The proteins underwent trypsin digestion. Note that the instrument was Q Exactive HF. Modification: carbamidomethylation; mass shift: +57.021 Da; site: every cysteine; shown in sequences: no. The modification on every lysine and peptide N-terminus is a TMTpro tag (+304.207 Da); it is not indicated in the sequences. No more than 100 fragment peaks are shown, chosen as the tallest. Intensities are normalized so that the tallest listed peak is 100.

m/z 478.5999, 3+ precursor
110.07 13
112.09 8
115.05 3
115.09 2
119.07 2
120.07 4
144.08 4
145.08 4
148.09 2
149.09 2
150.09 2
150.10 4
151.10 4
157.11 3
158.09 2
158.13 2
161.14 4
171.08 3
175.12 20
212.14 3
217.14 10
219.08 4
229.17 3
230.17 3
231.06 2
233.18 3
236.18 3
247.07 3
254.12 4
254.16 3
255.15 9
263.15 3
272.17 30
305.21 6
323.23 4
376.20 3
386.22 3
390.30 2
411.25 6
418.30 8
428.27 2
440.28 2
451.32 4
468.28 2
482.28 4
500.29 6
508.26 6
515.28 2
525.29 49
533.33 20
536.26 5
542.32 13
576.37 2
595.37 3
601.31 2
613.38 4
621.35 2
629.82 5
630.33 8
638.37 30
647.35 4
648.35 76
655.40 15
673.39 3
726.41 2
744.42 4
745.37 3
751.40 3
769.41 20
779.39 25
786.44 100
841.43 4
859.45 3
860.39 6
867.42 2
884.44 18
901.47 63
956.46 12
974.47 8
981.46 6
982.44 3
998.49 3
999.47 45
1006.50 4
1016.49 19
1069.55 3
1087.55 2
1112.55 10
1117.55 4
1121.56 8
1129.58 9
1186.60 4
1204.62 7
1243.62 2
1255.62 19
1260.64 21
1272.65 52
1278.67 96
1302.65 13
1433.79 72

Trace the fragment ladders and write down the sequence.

The precursor has m/z 478.5999 and charge 3+, which gives a neutral mass of 1432.778 Da.

y series, C-terminal residue first, counted from water plus a proton (19.018):
y1 175.12: +156.10 = R
y2 272.17: +97.05 = P
y3 428.27: +156.10 = R
y4 542.32: +114.05 = N
y5 655.40: +113.08 = L/I
y6 786.44: +131.04 = M
y7 901.47: +115.03 = D
y8 1016.49: +115.02 = D
From the final y ion to the full peptide (MH+): 417.30 = L/I with the terminal +304.21

b ladder (N-terminus first), start = proton (1.007):
b1 418.30: +417.29 = L/I with the terminal +304.21
b2 533.33: +115.03 = D
b3 648.35: +115.02 = D
b4 779.39: +131.04 = M

The matched peptide reads LDDMINRPR and has a calculated mass of 1432.778 Da. The mass differences alone cannot distinguish L from I.

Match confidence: secure
Peak annotations: imm R-NH3 at 112.09 | y1-H2O at 157.11 | y1-NH3 at 158.09 | y1 at 175.12 | internal DM-CO at 219.08 | internal DD at 231.06 | internal DM at 247.07 | y2-H2O at 254.16 | y2-NH3 at 255.15 | y4-NH3++ at 263.15 | y2 at 272.17 | cleaved tag at 305.21 | a1 at 390.30 | y3-NH3 at 411.25 | b1 at 418.30 | y3 at 428.27 | internal MINR at 515.28 | y4-NH3 at 525.29 | b2 at 533.33 | y4 at 542.32 | b8++ at 630.33 | y5-NH3 at 638.37 | b3 at 648.35 | y5 at 655.40 | a4 at 751.40 | y6-NH3 at 769.41 | b4 at 779.39 | y6 at 786.44 | y7-NH3 at 884.44 | y7 at 901.47 | y8-H2O at 998.49 | y8-NH3 at 999.47 | y8 at 1016.49 | p at 1433.79